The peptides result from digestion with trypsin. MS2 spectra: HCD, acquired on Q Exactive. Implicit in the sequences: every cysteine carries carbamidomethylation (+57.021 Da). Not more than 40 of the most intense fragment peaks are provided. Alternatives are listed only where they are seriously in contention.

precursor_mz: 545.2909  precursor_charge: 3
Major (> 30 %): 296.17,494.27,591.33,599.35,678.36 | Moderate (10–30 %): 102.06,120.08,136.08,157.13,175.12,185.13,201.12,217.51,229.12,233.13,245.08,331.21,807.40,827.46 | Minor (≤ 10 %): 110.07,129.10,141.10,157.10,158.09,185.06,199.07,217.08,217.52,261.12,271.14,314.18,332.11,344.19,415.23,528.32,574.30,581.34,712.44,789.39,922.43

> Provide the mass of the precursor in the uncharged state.
1632.851 Da, which is the difference m/z − 1.00728 multiplied by 3.

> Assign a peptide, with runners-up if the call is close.
* TK[GG]ALALDESPYGVR - 0.99

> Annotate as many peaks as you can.
* 102.06 = Imm-E
* 129.10 = internal-GV-28
* 136.08 = Imm-Y
* 157.10 = internal-GV
* 157.13 = internal-AL-28
* 158.09 = y1-17
* 175.12 = y1
* 185.13 = internal-AL
* 199.07 = internal-ES-18
* 201.12 = internal-LD-28
* 217.08 = internal-ES
* 229.12 = internal-LD
* 233.13 = internal-PY-28
* 245.08 = internal-DE
* 261.12 = internal-PY
* 296.17 = y5^2
* 314.18 = y3-17
* 331.21 = y3
* 332.11 = internal-DES
* 344.19 = b2
* 415.23 = b3
* 494.27 = y4
* 528.32 = b4
* 574.30 = y5-17
* 581.34 = b5-18
* 591.33 = y5
* 599.35 = b5
* 678.36 = y6
* 712.44 = b6
* 789.39 = y7-18
* 807.40 = y7
* 827.46 = b7
* 922.43 = y8

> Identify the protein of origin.
L-fucose dehydrogenase (HSD17B14, Q9BPX1), residues 165 to 178.